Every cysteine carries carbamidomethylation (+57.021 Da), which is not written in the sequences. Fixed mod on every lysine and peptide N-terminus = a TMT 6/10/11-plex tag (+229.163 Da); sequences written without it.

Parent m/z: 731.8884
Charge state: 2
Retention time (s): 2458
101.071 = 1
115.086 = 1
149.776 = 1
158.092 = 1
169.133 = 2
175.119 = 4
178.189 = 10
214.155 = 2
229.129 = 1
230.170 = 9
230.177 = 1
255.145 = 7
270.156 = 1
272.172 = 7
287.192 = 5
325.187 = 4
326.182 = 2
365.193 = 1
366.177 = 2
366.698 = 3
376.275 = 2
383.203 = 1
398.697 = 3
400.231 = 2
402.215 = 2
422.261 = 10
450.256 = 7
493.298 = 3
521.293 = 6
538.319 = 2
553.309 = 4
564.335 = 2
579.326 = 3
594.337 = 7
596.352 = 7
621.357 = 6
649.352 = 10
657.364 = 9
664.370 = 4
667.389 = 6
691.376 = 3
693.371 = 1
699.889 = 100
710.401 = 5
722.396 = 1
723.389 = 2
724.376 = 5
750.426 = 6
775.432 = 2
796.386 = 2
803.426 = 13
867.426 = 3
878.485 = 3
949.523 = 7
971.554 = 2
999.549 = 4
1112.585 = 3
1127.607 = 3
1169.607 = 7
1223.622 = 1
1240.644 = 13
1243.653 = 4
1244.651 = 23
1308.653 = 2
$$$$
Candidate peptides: {"GYAQM[Oxidation]APVQPR": "99%"}
Mods: oxidation on M5; Theoretical neutral mass: 1461.7601 Da; Precursor mass error: +1.5 ppm; Intensity explained: 64%; Bond coverage: 9 of 10; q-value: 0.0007; From protein: Laminin subunit alpha-5 (LAMA5, O15230); Position in protein: 905-915; Observed mass: 1461.762 Da; Order taken from the database: P7-V8
Identified fragments:
* 175.119 = y(1)
* 272.172 = y(2)
* 400.231 = y(3)
* 596.352 = y(5)
* 667.389 = y(6)
* 287.192 = b(1)
* 450.256 = b(2)
* 521.293 = b(3)
* 649.352 = b(4)
* 796.386 = b(5)
* 867.426 = b(6)
* 158.092 = y(1)-NH3
* 255.145 = y(2)-NH3
* 383.203 = y(3)-NH3
* 579.326 = y(5)-NH3
* 750.426 = y(7)-CH4SO
* 878.485 = y(8)-CH4SO
* 949.523 = y(9)-CH4SO
* 1112.585 = y(10)-CH4SO
* 803.426 = b(6)-CH4SO
* 999.549 = b(8)-CH4SO
* 1127.607 = b(9)-CH4SO
* 422.261 = a(2)
* 493.298 = a(3)
* 621.357 = a(4)
* 699.889 = precursor-CH4SO^2+
* 325.187 = int(PVQ)
* 101.071 = imm Q
* 230.170 = tag ion

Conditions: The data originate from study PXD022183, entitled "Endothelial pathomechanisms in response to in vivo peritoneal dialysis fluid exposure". Sample: Homo sapiens. The peptides result from digestion with trypsin. Acquisition details: instrument Q Exactive, fragmentation HCD.